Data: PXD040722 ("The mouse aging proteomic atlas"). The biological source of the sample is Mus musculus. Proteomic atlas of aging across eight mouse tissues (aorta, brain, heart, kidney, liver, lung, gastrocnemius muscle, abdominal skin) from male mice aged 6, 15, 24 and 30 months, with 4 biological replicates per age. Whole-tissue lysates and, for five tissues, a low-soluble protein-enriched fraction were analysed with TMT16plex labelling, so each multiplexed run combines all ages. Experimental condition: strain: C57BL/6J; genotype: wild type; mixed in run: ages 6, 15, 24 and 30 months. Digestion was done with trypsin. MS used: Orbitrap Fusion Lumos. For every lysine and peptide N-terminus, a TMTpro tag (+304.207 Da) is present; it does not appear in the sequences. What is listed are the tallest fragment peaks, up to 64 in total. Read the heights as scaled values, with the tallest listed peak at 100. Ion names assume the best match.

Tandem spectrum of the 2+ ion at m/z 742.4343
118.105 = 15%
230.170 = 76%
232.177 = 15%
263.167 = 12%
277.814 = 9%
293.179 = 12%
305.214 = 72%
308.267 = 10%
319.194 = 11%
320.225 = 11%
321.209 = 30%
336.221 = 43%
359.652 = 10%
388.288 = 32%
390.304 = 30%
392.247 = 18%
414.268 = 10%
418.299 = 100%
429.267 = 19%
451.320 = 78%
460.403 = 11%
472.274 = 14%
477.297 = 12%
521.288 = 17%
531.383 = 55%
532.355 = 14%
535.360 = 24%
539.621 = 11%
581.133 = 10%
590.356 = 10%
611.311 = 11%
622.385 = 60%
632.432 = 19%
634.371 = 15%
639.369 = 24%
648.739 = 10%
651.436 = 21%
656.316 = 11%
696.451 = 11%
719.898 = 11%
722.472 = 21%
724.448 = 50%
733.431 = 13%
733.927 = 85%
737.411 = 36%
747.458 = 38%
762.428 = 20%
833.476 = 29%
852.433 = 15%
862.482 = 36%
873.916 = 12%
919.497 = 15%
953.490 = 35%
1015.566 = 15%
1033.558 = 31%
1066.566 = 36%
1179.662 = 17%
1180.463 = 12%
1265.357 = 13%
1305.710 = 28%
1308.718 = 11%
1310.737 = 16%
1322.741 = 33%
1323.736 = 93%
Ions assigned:
305.214: whole tag
390.304: a_1
418.299: b_1
451.320: y_1
531.383: b_2
622.385: y_3
632.432: b_3
733.431: precursor-H2O 2+
733.927: precursor-NH3 2+
737.411: y_4
747.458: b_4
852.433: y_5
862.482: b_5
919.497: b_6
953.490: y_6
1033.558: b_7
1066.566: y_7
Likeliest peptide: LLTDDGNK
How sure: very high, 99%
Close rivals: none found
Modifications: only the fixed ones
Calculated mass: 1482.8539 Da
Bond coverage: 7 of 7
Protein match: 26S proteasome non-ATPase regulatory subunit 2 (Psmd2, Q8VDM4)
Protein's organism: Mus musculus
Observed mass: 1482.854 Da
Residues the ladder does not order: none